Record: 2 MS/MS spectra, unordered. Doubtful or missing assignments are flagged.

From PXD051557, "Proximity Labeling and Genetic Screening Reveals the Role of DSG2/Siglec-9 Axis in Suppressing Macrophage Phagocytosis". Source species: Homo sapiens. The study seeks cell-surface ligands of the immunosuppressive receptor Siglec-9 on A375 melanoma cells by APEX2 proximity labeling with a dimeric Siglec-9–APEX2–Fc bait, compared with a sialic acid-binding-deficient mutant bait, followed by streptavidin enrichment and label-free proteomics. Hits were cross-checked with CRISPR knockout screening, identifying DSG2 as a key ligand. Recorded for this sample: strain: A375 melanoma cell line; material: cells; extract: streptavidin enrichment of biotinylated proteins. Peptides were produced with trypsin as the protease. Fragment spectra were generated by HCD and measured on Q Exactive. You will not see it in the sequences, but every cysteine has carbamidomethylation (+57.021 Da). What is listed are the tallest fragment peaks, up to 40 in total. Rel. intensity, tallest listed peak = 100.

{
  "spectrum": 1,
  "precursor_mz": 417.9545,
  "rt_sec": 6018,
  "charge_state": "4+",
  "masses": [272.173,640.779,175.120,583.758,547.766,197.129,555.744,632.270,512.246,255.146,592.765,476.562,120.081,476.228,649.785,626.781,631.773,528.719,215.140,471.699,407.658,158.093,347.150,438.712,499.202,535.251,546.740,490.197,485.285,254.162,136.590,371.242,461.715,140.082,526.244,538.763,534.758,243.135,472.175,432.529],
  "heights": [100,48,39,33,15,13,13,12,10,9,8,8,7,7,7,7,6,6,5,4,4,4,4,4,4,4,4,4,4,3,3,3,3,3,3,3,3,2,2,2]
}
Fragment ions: y2 272.17, y1 175.12, internal-VP 197.13, y2-NH3 255.15, Imm-F 120.08, a2 215.14, y1-NH3 158.09, y4 485.29, y2-H2O 254.16, y2 2+ 136.59, y3 371.24, b2 243.14
Interpretation: ELLEQISAFDNVPR, carrying a calcium ion in place of two protons (+37.947 Da) at an undetermined site, weak

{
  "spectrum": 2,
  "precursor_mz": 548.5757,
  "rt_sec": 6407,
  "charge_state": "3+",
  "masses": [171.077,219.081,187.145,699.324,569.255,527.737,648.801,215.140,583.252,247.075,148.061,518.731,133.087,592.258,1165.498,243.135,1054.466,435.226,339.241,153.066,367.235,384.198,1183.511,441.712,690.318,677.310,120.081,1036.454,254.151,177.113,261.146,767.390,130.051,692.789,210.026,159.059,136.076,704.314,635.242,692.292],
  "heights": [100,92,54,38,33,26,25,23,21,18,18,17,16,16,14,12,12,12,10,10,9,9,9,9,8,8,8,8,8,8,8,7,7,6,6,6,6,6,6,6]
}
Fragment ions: a2 219.08, b2 247.08, y1 148.06, y10-H2O 1165.50, y2-H2O 243.14, y9 1054.47, y10 1183.51, y9-H2O 1036.45, y2 261.15, y1-H2O 130.05
Interpretation: DMTLEGDDLILEIE and a calcium ion in place of two protons (+37.947 Da), position not fixed by the fragments, weak